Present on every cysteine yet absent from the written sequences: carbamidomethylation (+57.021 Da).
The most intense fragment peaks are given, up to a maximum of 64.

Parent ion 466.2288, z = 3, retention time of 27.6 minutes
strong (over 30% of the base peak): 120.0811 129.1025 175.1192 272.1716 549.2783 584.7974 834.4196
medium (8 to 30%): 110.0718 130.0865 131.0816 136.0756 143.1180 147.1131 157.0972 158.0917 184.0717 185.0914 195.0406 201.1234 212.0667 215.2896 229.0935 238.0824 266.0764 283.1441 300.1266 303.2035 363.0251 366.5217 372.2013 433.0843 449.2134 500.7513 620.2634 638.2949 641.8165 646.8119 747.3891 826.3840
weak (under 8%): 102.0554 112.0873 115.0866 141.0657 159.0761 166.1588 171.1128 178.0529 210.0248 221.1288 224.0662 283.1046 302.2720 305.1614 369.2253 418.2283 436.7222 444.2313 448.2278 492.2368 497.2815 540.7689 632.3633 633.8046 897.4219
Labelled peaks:
102.0554: imm(E)
112.0873: imm(R-NH3)
158.0917: y1-NH3
175.1192: y1
212.0667: b2-NH3
229.0935: b2
272.1716: y2
283.1046: b3-NH3
300.1266: b3
366.5217: y8 3+
372.2013: y5 2+
436.7222: y6 2+
492.2368: y7-NH3 2+
500.7513: y7 2+
540.7689: y8-NH3 2+
549.2783: y8 2+
584.7974: y9 2+
641.8165: y10 2+
826.3840: int. PQEWRE
Assignment: NNAPQEWREPR (confidence 99%)
PTMs: none; Theoretical neutral mass: 1395.6644 Da; Mass error: +0.2 ppm; Backbone bonds with an ion: 8 of 10; Neutral mass: 1395.665 Da

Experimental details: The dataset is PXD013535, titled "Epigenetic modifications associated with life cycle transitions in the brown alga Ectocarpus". The specimen is from Ectocarpus siliculosus. The sample: strain: Ec32; material: histones from isolated nuclei; extract: acid-extracted histones, SDS-PAGE gel band, protease digest. Cleaved with trypsin. Run on Q Exactive HF-X, fragmented with HCD.